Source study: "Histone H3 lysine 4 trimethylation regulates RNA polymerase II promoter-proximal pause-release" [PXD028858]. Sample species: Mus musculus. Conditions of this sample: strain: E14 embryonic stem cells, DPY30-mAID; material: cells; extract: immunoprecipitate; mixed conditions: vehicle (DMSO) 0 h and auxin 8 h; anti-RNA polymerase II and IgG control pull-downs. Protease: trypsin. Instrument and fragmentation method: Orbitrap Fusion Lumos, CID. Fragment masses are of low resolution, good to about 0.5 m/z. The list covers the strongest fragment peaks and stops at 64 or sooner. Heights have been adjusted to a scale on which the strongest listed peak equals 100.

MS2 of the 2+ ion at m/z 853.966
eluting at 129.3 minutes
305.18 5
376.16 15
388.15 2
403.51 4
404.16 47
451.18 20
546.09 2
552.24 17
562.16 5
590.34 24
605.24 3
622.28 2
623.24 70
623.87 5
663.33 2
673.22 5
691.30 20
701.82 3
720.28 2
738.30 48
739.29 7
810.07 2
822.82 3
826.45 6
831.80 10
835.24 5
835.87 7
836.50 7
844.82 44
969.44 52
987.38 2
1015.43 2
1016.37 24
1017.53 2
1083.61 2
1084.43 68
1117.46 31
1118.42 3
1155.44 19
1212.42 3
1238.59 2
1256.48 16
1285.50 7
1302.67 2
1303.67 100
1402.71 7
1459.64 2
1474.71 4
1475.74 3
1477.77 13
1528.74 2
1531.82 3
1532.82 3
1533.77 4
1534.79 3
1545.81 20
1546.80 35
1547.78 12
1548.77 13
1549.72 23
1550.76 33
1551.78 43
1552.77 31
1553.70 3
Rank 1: (tmtpro)-VWTYDDATK(tmtpro)
Reliability: 99%
PTMs: a TMTpro tag on the N-terminus and a TMTpro tag on K9; Monoisotopic mass: 1705.9172 Da; Matched intensity: 68%; Bond coverage: 7 of 8; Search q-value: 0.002; Observed mass: 1705.917 Da; Specificity: one end was not made by the enzyme; Order taken from the database: Y4-D5
Fragment ions: 451.18 y1 +K(tmtpro); 552.24 y2 +T; 623.24 y3 +A; 738.30 y4 +D; 1016.37 y6 +YD; 1117.46 y7 +T; 1303.67 y8 +W; 404.16 b1 +(tmtpro)-V; 590.34 b2 +W; 691.30 b3 +T; 969.44 b5 +YD; 1084.43 b6 +D; 1155.44 b7 +A; 1256.48 b8 +T; 605.24 y3-H2O; 720.28 y4-H2O; 835.24 y5-H2O; 1285.50 y8-H2O; 673.22 b3-H2O; 1238.59 b8-H2O; 376.16 a1; 562.16 a2; 663.33 a3; 826.45 a4; 844.82 precursor-H2O^2; 739.29 y4 13C; 1017.53 y6 13C; 1118.42 y7 13C